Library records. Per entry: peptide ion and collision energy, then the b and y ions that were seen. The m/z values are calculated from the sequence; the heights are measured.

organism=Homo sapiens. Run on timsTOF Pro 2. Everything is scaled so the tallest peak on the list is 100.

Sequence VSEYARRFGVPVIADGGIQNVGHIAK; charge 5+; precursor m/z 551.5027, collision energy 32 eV
312.70 <39%> [y6++]
331.23 <15%> [y3]
468.29 <24%> [y4]
490.29 <46%> [y9++]
518.80 <48%> [y10++]
525.31 <26%> [y5]
533.78 <36%> [b9++]
547.31 <31%> [y11++]
550.25 <41%> [b5]
583.31 <84%> [b10++]
604.82 <27%> [y12++]
624.38 <35%> [y6]
631.84 <40%> [b11++]
640.34 <37%> [y13++]
681.37 <100%> [b12++]
696.88 <40%> [y14++]
706.35 <32%> [b6]
737.91 <49%> [b13++]
738.43 <37%> [y7]
773.43 <18%> [b14++]
866.48 <39%> [y8]
887.97 <34%> [b17++]
979.57 <23%> [y9]
1036.59 <21%> [y10]
1208.64 <24%> [y12]
1279.68 <21%> [y13]
1361.73 <17%> [b12]

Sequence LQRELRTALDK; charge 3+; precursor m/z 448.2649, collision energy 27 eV
242.15 <31%> [b2]
375.22 <37%> [y3]
398.25 <19%> [b3]
398.74 <38%> [b6++]
408.75 <47%> [y7++]
446.26 <21%> [y4]
449.27 <46%> [b7++]
484.79 <21%> [b8++]
527.29 <28%> [b4]
541.33 <34%> [b9++]
598.84 <100%> [b10++]
615.35 <32%> [y10++]
703.41 <18%> [y6]
816.49 <18%> [y7]
968.56 <12%> [b8]

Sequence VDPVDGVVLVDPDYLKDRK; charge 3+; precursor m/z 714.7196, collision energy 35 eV
303.21 <62%> [y2]
312.16 <99%> [b3]
411.22 <39%> [b4]
411.75 <82%> [y6++]
469.26 <70%> [y7++]
517.79 <88%> [y8++]
526.25 <46%> [b5]
546.34 <54%> [y4]
575.30 <60%> [y9++]
659.42 <73%> [y5]
681.37 <75%> [y11++]
682.34 <53%> [b7]
730.91 <100%> [y12++]
780.44 <59%> [y13++]
781.41 <61%> [b8]
808.95 <51%> [y14++]
822.48 <37%> [y6]
866.47 <77%> [y15++]
894.49 <49%> [b9]
916.00 <66%> [y16++]
937.51 <6%> [y7]
964.53 <58%> [y17++]
1022.04 <21%> [y18++]
1034.56 <62%> [y8]
1108.59 <37%> [b11]
1149.59 <55%> [y9]
1248.66 <50%> [y10]
1361.74 <37%> [y11]

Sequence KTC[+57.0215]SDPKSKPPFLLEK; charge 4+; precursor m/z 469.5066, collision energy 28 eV
389.24 <29%> [y3]
390.18 <33%> [b3]
422.25 <51%> [y7++]
477.21 <24%> [b4]
502.32 <37%> [y4]
529.82 <100%> [y9++]
592.24 <68%> [b5]
593.86 <61%> [y10++]
642.39 <58%> [y11++]
649.39 <13%> [y5]
687.35 <37%> [b12++]
743.42 <19%> [y13++]
746.44 <80%> [y6]
843.50 <32%> [y7]
904.42 <12%> [b8]
1058.62 <62%> [y9]

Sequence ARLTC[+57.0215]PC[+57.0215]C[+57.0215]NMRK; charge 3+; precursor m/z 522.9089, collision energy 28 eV
301.66 <43%> [b5++]
354.67 <59%> [y5++]
430.20 <45%> [b7++]
442.28 <27%> [b4]
483.21 <100%> [y7++]
548.30 <35%> [y4]
563.22 <69%> [y8++]
602.31 <85%> [b5]
708.33 <39%> [y5]
710.81 <59%> [b11++]
859.39 <36%> [b7]
868.36 <18%> [y6]
965.41 <30%> [y7]

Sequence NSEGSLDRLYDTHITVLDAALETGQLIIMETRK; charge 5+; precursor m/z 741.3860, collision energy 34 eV
303.21 <75%> [y2]
331.12 <73%> [b3]
404.26 <49%> [y3]
445.76 <78%> [y7++]
533.30 <56%> [y4]
594.84 <74%> [y10++]
625.79 <47%> [b11++]
645.37 <84%> [y11++]
664.34 <81%> [y5]
709.89 <53%> [y12++]
744.84 <82%> [b13++]
766.43 <63%> [y13++]
777.43 <43%> [y6]
801.38 <100%> [b14++]
801.95 <56%> [y14++]
837.47 <68%> [y15++]
851.91 <71%> [b15++]
890.51 <48%> [y7]
894.98 <38%> [y16++]
901.44 <56%> [b16++]
951.52 <59%> [y17++]
1003.60 <16%> [y8]
1015.49 <62%> [b18++]
1051.01 <48%> [b19++]
1051.58 <54%> [y19++]
1086.53 <66%> [b20++]
1131.66 <64%> [y9]
1143.07 <79%> [b21++]
1176.65 <40%> [y21++]
1188.68 <54%> [y10]
1207.60 <75%> [b22++]
1284.69 <42%> [y23++]
1286.63 <89%> [b24++]
1289.72 <14%> [y11]
1418.77 <28%> [y12]

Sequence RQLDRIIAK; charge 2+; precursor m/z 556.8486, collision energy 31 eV
513.28 <77%> [b4]
600.42 <100%> [y5]
715.45 <60%> [y6]
828.53 <38%> [y7]
895.55 <54%> [b7]
956.59 <56%> [y8]

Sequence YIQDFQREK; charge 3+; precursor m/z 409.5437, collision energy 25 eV
354.20 <66%> [y5++]
411.71 <100%> [y6++]
432.26 <55%> [y3]
475.74 <67%> [y7++]
532.28 <49%> [y8++]
707.38 <54%> [y5]
822.41 <39%> [y6]
951.47 <43%> [b7]

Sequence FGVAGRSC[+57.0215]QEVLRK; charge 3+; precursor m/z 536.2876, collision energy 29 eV
303.21 <13%> [y2]
416.30 <15%> [y3]
466.75 <54%> [y7++]
515.37 <39%> [y4]
588.32 <31%> [y9++]
588.33 <43%> [b6]
616.83 <47%> [y10++]
644.41 <16%> [y5]
652.35 <77%> [y11++]
652.82 <2%> [b12++]
701.88 <78%> [y12++]
730.39 <100%> [y13++]
730.88 <33%> [b13++]
772.47 <11%> [y6]
835.39 <30%> [b8]
963.45 <8%> [b9]
1092.49 <15%> [b10]

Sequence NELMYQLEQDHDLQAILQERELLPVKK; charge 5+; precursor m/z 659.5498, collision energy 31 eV
244.09 <37%> [b2]
275.21 <20%> [y2]
357.18 <36%> [b3]
374.28 <12%> [y3]
471.33 <33%> [y4]
488.22 <64%> [b4]
491.82 <15%> [y8++]
556.35 <16%> [y9++]
584.41 <7%> [y5]
620.37 <40%> [y10++]
651.28 <33%> [b5]
676.92 <74%> [y11++]
733.46 <18%> [y12++]
758.82 <19%> [b12++]
768.98 <100%> [y13++]
779.34 <11%> [b6]
815.36 <12%> [b13++]
833.01 <23%> [y14++]
879.39 <7%> [b14++]
892.42 <9%> [b7]
914.91 <15%> [b15++]
947.06 <7%> [y16++]
1015.59 <7%> [y17++]
1021.47 <4%> [b8]
1073.10 <2%> [y18++]
1111.68 <9%> [y9]
1137.13 <3%> [y19++]
1201.66 <1%> [y20++]